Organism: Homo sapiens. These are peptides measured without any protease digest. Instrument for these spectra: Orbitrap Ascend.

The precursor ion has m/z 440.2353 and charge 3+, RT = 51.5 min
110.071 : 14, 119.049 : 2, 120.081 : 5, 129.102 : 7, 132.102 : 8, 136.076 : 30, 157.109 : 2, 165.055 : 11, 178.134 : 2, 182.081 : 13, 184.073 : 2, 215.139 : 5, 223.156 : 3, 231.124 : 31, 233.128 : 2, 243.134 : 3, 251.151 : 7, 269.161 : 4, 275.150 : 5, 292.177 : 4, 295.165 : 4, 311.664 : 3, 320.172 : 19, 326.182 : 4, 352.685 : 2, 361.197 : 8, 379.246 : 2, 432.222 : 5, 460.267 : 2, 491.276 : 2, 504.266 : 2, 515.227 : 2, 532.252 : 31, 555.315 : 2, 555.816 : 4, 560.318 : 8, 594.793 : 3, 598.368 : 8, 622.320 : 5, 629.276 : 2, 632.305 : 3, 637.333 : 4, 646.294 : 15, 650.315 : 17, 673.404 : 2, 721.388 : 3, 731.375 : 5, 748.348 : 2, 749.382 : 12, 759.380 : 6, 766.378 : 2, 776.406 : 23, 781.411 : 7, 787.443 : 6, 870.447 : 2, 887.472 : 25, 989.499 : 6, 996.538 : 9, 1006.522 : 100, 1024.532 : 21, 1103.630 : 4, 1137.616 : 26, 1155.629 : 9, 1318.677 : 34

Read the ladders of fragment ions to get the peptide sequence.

Charge 3+ and m/z 440.2353 put the neutral mass of the precursor at 1317.684 Da.

y series, reading in from the C-terminus, initial value water plus a proton (19.018):
y1 182.081: +163.063 = Y
y2 295.165: +113.084 = L/I
y3 432.222: +137.057 = H
y4 560.318: +128.096 = K
y5 673.404: +113.086 = L/I
y6 787.443: +114.039 = N
How far from the last y ion to MH+? 531.25 = unidentified residues

b ions read from the N-terminal end; the starting point is a proton (1.007):
b2 320.172: +319.165 = a gap, perhaps R + Y
b4 532.252: +212.080 = a gap, perhaps D + P
b5 646.294: +114.042 = N
b6 759.380: +113.086 = L/I
b7 887.472: +128.092 = K
b8 1024.532: +137.060 = H
b9 1137.616: +113.084 = L/I
From the last b ion to the whole peptide (MH+, less water): 163.06 = Y

That gives [319.165][212.080]NLKHLY; these steps do not settle the rest. Any L could be I.

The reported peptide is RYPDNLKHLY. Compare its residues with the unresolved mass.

319.165: RY, 319.164 by calculation
212.080: PD, 212.080 by calculation
Total: 1317.683 Da calculated, 1317.684 Da from the precursor.

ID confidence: 99%
Fragment annotation: 182.081 (y1); 295.165 (y2); 432.222 (y3); 560.318 (y4); 673.404 (y5); 787.443 (y6); 320.172 (b2); 532.252 (b4); 646.294 (b5); 759.380 (b6); 887.472 (b7); 1024.532 (b8); 1137.616 (b9); 515.227 (b4-NH3); 870.447 (b7-NH3); 1006.522 (b8-H2O); 292.177 (a2); 996.538 (a8); 223.156 (int. HL-CO); 251.151 (int. HL); 379.246 (int. LKH); 110.071 (imm H); 136.076 (imm Y)